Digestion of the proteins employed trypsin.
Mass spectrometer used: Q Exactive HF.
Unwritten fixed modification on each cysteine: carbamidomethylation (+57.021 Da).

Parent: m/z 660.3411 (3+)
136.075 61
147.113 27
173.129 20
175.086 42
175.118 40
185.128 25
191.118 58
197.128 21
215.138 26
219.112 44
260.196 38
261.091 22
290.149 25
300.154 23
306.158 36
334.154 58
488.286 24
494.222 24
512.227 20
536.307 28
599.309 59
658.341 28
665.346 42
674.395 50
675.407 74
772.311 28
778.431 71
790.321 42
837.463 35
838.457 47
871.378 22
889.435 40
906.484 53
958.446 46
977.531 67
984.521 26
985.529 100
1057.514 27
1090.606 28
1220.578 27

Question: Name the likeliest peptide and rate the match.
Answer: EGITEMEVLAQIEFELK (prob. 99%)

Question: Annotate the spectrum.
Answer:
147.113  y1
260.196  y2
300.154  b3
512.227  b5-H2O
536.307  y4
665.346  y5
772.311  b7-H2O
778.431  y6
790.321  b7
871.378  b8-H2O
906.484  y7
977.531  y8
1090.606  y9